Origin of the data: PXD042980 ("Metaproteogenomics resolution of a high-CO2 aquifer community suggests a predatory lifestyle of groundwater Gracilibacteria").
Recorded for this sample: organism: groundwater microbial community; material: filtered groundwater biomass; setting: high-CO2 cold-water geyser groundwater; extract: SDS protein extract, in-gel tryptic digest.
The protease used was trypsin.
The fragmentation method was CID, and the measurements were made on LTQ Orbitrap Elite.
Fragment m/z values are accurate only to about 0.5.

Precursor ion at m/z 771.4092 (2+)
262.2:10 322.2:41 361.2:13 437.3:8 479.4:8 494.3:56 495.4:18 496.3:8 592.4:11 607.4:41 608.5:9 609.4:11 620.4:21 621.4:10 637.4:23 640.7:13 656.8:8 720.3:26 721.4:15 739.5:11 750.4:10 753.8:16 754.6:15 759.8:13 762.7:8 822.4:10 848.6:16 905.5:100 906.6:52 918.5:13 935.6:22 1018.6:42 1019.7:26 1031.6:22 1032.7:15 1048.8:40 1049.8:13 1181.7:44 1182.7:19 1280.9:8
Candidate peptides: {"FNVYLGQILGDFR": "99%"}
Calculated monoisotopic mass: 1540.8038 Da
Cleavages seen: 10 of 12
Stretches of unproven order: F1-N2, F12-R13
Assigned peaks: 905.5 is y8, 494.3 is y4, 906.6 is y8 isotope, 1181.7 is y10, 1018.6 is y9, 607.4 is y5, 322.2 is y2, 1048.8 is b9, 720.3 is y6, 1019.7 is y9 isotope, 637.4 is b5, 1031.6 is b9-NH3, 935.6 is b8, 620.4 is b5-NH3, 1182.7 is y10 isotope, 495.4 is y4 isotope, 848.6 is y7, 1032.7 is b9-NH3 isotope, 721.4 is y6 isotope, 1049.8 is b9 isotope, 918.5 is b8-NH3, 361.2 is b3, 609.4 is a5, 621.4 is b5-NH3 isotope, 822.4 is b7, 262.2 is b2, 608.5 is y5 isotope, 762.7 is p-H2O^2, 437.3 is y3, 1280.9 is y11